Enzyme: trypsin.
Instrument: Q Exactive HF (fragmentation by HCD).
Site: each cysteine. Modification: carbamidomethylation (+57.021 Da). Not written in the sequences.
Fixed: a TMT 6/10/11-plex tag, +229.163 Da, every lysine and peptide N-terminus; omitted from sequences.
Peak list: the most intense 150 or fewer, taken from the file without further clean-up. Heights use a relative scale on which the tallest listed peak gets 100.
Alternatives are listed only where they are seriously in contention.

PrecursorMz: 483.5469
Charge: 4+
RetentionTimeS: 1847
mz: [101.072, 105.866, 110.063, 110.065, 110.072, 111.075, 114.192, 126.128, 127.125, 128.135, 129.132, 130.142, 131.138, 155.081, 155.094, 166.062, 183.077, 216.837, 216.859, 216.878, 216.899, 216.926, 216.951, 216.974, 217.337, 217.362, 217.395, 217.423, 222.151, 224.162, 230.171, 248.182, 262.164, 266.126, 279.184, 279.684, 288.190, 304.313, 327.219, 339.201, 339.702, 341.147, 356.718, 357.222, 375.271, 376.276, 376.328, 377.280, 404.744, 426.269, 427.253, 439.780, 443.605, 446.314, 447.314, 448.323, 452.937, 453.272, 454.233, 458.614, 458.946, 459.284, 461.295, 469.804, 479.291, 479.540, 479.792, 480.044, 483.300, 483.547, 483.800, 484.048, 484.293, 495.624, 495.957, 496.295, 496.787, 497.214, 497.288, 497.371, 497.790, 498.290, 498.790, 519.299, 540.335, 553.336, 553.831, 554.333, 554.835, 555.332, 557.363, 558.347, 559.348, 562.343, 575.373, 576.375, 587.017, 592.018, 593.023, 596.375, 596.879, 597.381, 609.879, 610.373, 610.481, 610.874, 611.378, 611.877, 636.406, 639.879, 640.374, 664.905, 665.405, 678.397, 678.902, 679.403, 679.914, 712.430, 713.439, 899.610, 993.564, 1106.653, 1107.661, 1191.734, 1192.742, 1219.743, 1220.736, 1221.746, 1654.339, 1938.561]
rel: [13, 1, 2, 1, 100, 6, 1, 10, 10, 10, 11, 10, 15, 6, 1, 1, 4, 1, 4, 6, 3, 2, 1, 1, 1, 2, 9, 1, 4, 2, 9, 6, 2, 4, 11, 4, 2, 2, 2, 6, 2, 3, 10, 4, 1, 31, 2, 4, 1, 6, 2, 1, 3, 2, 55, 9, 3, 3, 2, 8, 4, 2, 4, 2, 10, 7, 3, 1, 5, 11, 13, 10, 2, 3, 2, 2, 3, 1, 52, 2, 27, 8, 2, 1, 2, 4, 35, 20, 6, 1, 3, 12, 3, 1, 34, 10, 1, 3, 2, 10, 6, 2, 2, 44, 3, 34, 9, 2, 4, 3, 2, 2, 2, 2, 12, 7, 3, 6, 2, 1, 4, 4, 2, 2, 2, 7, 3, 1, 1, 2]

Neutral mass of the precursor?
It is 1930.158 Da, since (m/z − 1.00728) × 4 gives that value.

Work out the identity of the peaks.
ion	m/z
y1 +K	376.276
y2 +A	447.314
y2++	224.162
y3 +Q	575.373
y3++	288.190
y4 +H	712.430
y4++	356.718
y6++ +LL	469.804
y9++ +PQD	639.879
b2++ +GR	222.151
b4++ +PL	327.219
b6++ +PQ	439.780
b7 +D	993.564
b7++	497.288
b8 +L	1106.653
b8++	553.831
b9 +L	1219.743
b9++	610.373
b10++ +H	678.902
b10+++	452.937
b11+++ +Q	495.624
b12+++ +A	519.299
y3-H2O	557.363
y3-NH3	558.347
y5-NH3++	404.744
y6-NH3++	461.295
b2-NH3	426.269
b3-NH3++	262.164
b4-NH3	636.406
precursor-NH3++++	479.291
precursor++++	483.547
int. HQ	266.126
int. LPQ	339.201
int. PQD	341.147
int. LPQD	454.233
imm(Q)	101.072
imm(H)	110.072
tag ion	230.171
tag reporter	126.128
tag reporter	127.125
tag reporter	128.135
tag reporter	129.132
tag reporter	130.142
tag reporter	131.138
imm(H) 13C	111.075
y4++ 13C	357.222
y1 13C	377.280
b10+++ 13C	453.272
precursor-NH3++++ 13C	479.540
precursor-NH3++++ 13C2	479.792
precursor-NH3++++ 13C3	480.044
precursor++++ 13C	483.800
precursor++++ 13C2	484.048
b11+++ 13C	495.957
b11+++ 13C2	496.295
b7++ 13C	497.790
b7++ 13C2	498.290
b7++ 13C3	498.790
b8++ 13C	554.333
b8++ 13C2	554.835
b8++ 13C3	555.332
y3-NH3 13C	559.348
y3 13C	576.375
b9++ 13C	610.874
b9++ 13C2	611.378
b9++ 13C3	611.877
b10++ 13C	679.403
y4 13C	713.439
b8 13C	1107.661
b9 13C	1220.736
b9 13C2	1221.746

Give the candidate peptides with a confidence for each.
GRPLPQDLLHQAK
Confidence: confident
Close rivals: none

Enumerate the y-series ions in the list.
y1, y2, y3, y4, y6 and y9.

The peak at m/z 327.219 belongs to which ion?
That peak, m/z 327.219, is b4++: the first 4 residues (GRPL), charge 2+.